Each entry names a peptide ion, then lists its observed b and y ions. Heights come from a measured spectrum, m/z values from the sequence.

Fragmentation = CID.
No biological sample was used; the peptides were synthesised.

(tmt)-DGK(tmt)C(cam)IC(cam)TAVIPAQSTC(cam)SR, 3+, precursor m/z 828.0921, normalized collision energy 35
345.197	50 [b1]
453.709	30 [y8++]
460.257	20 [b4++]
510.251	20 [y9++]
516.799	50 [b5++]
523.229	10 [y4]
596.815	80 [b6++]
610.261	30 [y5]
647.338	110 [b7++]
682.857	629 [b8++]
732.391	999 [b9++]
738.320	30 [y6]
788.933	809 [b10++]
809.357	50 [y7]
872.978	10 [b12++]
906.410	819 [y8]
1019.494	200 [y9]
1031.047	10 [b15++]
1032.591	10 [b5]
1041.029	10 [y16++]
1069.540	120 [y17++]
1118.562	110 [y10]
1154.579	20 [b17++]
1189.599	30 [y11]
1290.647	30 [y12]
1450.678	20 [y13]
1463.775	20 [b9]
1576.859	30 [b10]

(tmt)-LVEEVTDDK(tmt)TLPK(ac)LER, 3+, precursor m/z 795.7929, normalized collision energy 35
304.162	10 [y2]
342.706	10 [y5++]
343.254	110 [b1]
417.246	10 [y3]
442.323	90 [b2]
571.365	130 [b3]
587.351	10 [y4]
628.400	929 [y8++]
684.404	210 [y5]
685.914	999 [y9++]
700.408	180 [b4]
743.427	100 [y10++]
744.422	140 [b9++]
797.488	20 [y6]
799.476	80 [b5]
843.485	110 [y12++]
851.487	210 [b11++]
898.536	110 [y7]
900.014	70 [b12++]
900.524	60 [b6]
908.007	180 [y13++]
972.528	200 [y14++]
985.067	140 [b13++]
1015.551	390 [b7]
1022.062	390 [y15++]
1041.609	60 [b14++]
1106.130	340 [b15++]
1130.578	410 [b8]
1255.794	30 [y8]
1370.820	20 [y9]
1701.968	20 [b11]

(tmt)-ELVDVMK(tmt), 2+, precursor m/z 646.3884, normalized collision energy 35
359.213	300 [b1]
376.276	260 [y1]
472.297	330 [b2]
507.316	270 [y2]
571.365	300 [b3]
606.385	909 [y3]
686.392	999 [b4]
721.412	420 [y4]
785.461	210 [b5]
820.480	290 [y5]
916.501	140 [b6]
933.564	280 [y6]

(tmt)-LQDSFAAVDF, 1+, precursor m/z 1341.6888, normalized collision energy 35
471.313	40 [b2]
586.340	350 [b3]
673.372	120 [b4]
820.440	290 [b5]
891.477	480 [b6]
962.514	789 [b7]
1061.583	679 [b8]
1176.610	999 [b9]

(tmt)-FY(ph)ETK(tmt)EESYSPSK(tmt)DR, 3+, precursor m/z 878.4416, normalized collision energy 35
377.239	50 [b1]
416.248	60 [y5++]
459.764	50 [y6++]
541.296	30 [y7++]
584.812	210 [y8++]
604.312	20 [b5++]
620.268	20 [b2]
647.404	30 [y3]
649.333	140 [y9++]
668.833	80 [b6++]
713.854	30 [y10++]
733.354	150 [b7++]
734.436	70 [y4]
749.311	80 [b3]
776.870	60 [b8++]
831.489	390 [y5]
850.359	90 [b4]
858.402	250 [b9++]
892.483	150 [y11++]
901.918	30 [b10++]
918.521	70 [y6]
943.007	140 [y12++]
950.445	20 [b11++]
1007.528	30 [y13++]
1081.584	40 [y7]
1129.043	60 [y14++]
1168.616	80 [y8]
1172.589	40 [b13++]
1207.616	20 [b5]
1230.103	999 [b14++]
1297.659	40 [y9]
1336.659	40 [b6]
1426.701	30 [y10]
1465.702	60 [b7]

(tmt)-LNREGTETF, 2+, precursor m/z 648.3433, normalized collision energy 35
267.134	70 [y2]
343.254	90 [b1]
371.724	120 [b4++]
396.177	10 [y3]
400.235	40 [b5++]
420.198	10 [y7++]
450.759	110 [b6++]
457.297	110 [b2]
515.280	999 [b7++]
554.246	20 [y5]
565.804	709 [b8++]
613.398	50 [b3]
683.288	10 [y6]
742.441	40 [b4]
799.462	20 [b5]
839.389	70 [y7]
900.510	20 [b6]
953.432	150 [y8]
1029.553	80 [b7]
1130.600	20 [b8]

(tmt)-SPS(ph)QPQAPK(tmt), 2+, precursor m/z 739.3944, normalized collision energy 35
317.202	370 [b1]
376.276	180 [y1]
385.242	60 [y5++]
414.255	110 [b2]
449.271	10 [y6++]
473.328	899 [y2]
532.771	300 [y7++]
544.366	240 [y3]
581.253	140 [b3]
672.424	180 [y4]
709.312	370 [b4]
769.477	999 [y5]
806.365	40 [b5]
897.536	310 [y6]
934.423	80 [b6]
1005.460	290 [b7]
1064.534	320 [y7]
1102.513	40 [b8]
1161.587	240 [y8]

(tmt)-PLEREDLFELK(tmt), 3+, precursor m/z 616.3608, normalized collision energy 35
363.229	50 [b4++]
376.276	190 [y1]
427.750	50 [b5++]
440.307	40 [b2]
485.264	999 [b6++]
489.360	260 [y2]
541.806	90 [b7++]
569.350	90 [b3]
639.866	60 [y8++]
679.861	190 [b9++]
704.388	10 [y9++]
736.403	80 [b10++]
760.930	40 [y10++]
765.471	120 [y4]
878.555	390 [y5]
969.520	20 [b6]
993.582	20 [y6]
1082.604	10 [b7]
1122.624	20 [y7]
1358.715	10 [b9]

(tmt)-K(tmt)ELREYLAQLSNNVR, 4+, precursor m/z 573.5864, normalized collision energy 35
175.119	20 [y1]
274.187	10 [y2]
294.218	10 [b1++]
329.223	30 [b4+++]
351.698	20 [y6++]
358.739	70 [b2++]
372.238	40 [b5+++]
388.230	30 [y3]
415.728	20 [y7++]
426.592	50 [b6+++]
464.287	80 [b7+++]
488.264	260 [y12+++]
493.332	30 [b4++]
502.273	130 [y4]
507.788	20 [y9++]
530.652	999 [b9+++]
557.853	40 [b5++]
587.428	10 [b1]
589.305	390 [y5]
597.357	90 [b11+++]
635.372	80 [b12+++]
639.385	40 [b6++]
653.841	20 [y11++]
673.386	130 [b13+++]
695.927	160 [b7++]
702.389	270 [y6]
706.409	140 [b14+++]
716.471	30 [b2]
731.892	330 [y12++]
788.434	70 [y13++]
795.474	599 [b9++]
830.448	70 [y7]
852.016	50 [b10++]
852.955	30 [y14++]
901.485	30 [y8]
952.554	20 [b12++]
1009.575	20 [b13++]

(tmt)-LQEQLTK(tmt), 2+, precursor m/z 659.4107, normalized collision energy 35
343.254	473 [b1]
359.737	53 [y4++]
376.276	999 [y1]
471.313	456 [b2]
477.323	596 [y2]
488.287	35 [y6++]
590.407	403 [y3]
600.355	754 [b3]
718.466	631 [y4]
728.414	526 [b4]
841.498	456 [b5]
847.509	614 [y5]
942.546	421 [b6]
975.567	824 [y6]